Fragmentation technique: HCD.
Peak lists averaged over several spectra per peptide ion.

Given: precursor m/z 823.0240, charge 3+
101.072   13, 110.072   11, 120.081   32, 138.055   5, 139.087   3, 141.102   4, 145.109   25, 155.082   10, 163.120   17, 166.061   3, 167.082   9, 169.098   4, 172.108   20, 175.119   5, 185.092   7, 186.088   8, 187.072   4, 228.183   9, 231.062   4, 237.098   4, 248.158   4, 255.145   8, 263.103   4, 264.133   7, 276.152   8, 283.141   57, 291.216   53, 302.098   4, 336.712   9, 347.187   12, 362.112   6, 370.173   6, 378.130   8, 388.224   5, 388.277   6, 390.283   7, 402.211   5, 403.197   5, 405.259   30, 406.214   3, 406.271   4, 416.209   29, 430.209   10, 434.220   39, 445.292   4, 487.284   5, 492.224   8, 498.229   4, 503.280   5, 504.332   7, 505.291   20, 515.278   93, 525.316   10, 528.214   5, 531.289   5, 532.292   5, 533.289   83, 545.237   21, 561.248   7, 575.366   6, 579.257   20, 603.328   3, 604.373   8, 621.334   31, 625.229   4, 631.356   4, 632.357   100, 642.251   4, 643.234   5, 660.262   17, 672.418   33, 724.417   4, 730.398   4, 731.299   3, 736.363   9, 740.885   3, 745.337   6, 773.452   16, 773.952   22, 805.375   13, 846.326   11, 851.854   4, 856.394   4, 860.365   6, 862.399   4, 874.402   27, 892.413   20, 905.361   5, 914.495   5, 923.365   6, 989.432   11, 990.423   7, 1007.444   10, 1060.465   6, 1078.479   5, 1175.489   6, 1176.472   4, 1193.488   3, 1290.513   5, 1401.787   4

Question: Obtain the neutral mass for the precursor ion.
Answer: Taking the proton mass 1.00728 off the m/z and then multiplying by 3 gives 2466.050 Da.

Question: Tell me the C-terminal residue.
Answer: Lysine, K.

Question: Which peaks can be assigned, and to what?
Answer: b5 (632.36); b4-H2O (515.28); b4 (533.29); internal PGQ (283.14); y1 (291.22); b3 (434.22); immonium F (120.08); y4 (621.33); y2 (405.26); b3-H2O (416.21); cleaved tag (145.11); internal PGQFD (545.24); y7-H3PO4 (892.41); a4 (505.29); internal PGQFDD (660.26); immonium Q (101.07); b2 (347.19); internal PG (155.08); internal PGQF (430.21); y8-H3PO4 (1007.44); y5 (736.36); internal GQ (186.09); b1 (276.15); internal FDD (378.13); b8 (914.50); y6-H3PO4++ (403.20); y9-H3PO4 (1078.48); internal DA (187.07); internal FD (263.10); internal DDA (302.10); a1 (248.16); internal DD (231.06); y4-H2O (603.33)

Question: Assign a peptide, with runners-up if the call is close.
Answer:
1. (+144.10)-MASVVPGQFDDADSS(+79.97)DSENK(+144.10) [fairly confident]
2. (+144.10)-MASVVPGQFDDADS(+79.97)SDSENK(+144.10) [doubtful]
Positional isomers that this scan does not fully resolve.